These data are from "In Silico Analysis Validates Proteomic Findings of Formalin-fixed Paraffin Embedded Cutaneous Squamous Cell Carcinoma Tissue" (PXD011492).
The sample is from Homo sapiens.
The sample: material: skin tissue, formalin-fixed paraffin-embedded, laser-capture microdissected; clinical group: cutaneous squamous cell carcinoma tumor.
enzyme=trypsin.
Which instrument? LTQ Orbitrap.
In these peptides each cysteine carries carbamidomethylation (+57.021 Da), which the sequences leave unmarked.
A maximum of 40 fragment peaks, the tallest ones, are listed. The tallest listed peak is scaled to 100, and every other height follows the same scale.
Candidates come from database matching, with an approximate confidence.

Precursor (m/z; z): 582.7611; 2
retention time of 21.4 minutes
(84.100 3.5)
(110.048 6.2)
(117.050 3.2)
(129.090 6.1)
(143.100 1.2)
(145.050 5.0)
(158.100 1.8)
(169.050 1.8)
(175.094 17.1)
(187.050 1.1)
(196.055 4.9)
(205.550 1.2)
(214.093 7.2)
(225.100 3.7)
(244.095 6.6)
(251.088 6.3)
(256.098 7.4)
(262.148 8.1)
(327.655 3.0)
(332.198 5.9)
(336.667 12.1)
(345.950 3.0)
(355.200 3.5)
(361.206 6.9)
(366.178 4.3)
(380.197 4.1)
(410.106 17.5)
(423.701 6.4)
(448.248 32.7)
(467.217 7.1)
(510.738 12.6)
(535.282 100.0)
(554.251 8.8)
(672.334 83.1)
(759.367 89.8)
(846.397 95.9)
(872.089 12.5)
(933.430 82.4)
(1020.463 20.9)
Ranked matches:
- GSSSSSHSSSVR (prob. 99%)
Modified residues: none
Calculated mass: 1163.5167 Da
Bond coverage: 8 of 11
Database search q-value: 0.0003
Species: Homo sapiens
Neutral mass: 1163.508 Da
Labelled peaks: 336.667 (y6^2+); 423.701 (y8^2+); 448.248 (y4); 467.217 (y9^2+); 510.738 (y10^2+); 535.282 (y5); 554.251 (y11^2+); 672.334 (y6); 759.367 (y7); 846.397 (y8); 933.430 (y9); 1020.463 (y10)